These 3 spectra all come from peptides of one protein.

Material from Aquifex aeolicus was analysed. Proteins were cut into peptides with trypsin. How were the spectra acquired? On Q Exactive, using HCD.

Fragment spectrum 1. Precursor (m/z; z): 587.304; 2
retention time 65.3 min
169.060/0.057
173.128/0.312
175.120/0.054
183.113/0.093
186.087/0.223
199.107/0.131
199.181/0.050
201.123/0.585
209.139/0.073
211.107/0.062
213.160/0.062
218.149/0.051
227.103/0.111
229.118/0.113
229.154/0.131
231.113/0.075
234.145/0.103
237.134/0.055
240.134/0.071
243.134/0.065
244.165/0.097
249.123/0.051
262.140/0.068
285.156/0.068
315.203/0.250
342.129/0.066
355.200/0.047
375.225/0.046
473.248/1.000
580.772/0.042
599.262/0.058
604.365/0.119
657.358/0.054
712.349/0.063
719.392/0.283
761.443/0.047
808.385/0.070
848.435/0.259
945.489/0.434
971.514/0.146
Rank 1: EVPEDGSLLSK, probability 0.99
Explained peaks:
473.248 y(9)++
201.123 a(2)
945.489 y(9)
719.392 y(7)
848.435 y(8)
199.107 int PE-CO
604.365 y(6)
229.118 b(2)
227.103 int PE
234.145 y(2)
342.129 int PED
211.107 b(2)-H2O

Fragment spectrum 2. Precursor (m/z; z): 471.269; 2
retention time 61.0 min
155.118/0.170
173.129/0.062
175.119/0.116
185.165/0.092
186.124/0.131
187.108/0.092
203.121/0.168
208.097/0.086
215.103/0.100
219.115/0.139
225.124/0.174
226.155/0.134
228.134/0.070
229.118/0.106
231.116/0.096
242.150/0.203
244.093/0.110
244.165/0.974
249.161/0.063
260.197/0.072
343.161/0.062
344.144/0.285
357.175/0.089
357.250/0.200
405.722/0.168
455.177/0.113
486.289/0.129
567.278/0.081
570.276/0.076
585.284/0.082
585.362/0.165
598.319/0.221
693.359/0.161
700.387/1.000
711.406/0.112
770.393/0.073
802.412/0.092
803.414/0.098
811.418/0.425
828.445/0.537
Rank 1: IQDVELPK, probability 0.99
Explained peaks:
700.387 y(6)
244.165 y(2)
828.445 y(7)
811.418 y(7)-NH3
344.144 int DVE
242.150 b(2)
357.250 y(3)
225.124 b(2)-NH3
405.722 y(7)-H2O++
585.362 y(5)
226.155 y(2)-H2O
486.289 y(4)
244.093 int QD
229.118 int VE
215.103 int DV
187.108 int DV-CO
357.175 b(3)
585.284 b(5)
567.278 b(5)-H2O
343.161 int QDV

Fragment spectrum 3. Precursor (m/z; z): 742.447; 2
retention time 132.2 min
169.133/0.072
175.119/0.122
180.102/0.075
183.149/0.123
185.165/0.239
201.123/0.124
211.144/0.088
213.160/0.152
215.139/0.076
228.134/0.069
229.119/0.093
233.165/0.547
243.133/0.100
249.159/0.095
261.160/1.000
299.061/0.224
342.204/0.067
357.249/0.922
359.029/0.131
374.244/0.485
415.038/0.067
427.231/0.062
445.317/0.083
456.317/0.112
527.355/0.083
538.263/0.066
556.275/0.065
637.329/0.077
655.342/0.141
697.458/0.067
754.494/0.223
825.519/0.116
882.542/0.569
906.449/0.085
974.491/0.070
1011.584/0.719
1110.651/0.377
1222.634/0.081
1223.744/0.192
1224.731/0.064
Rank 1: FLLVEGAGGIAVPIK, probability 0.99
Explained peaks:
261.160 b(2)
357.249 y(3)
1011.584 y(11)
882.542 y(10)
233.165 a(2)
374.244 b(3)
1110.651 y(12)
185.165 int LV-CO
1223.744 y(13)
213.160 int LV
201.123 int VE-CO
183.149 int PI-CO
825.519 y(9)
456.317 y(4)
229.119 int VE
211.144 int PI
527.355 y(5)
228.134 int GGI
342.204 int LVE
697.458 y(7)

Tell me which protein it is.
ATP-dependent dethiobiotin synthetase BioD (bioD, O66832).

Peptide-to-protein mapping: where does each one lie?
EVPEDGSLLSK (44-54), FLLVEGAGGIAVPIK (103-117), IQDVELPK (197-204).

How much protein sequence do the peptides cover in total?
That is 34 of 220 residues, so 15%.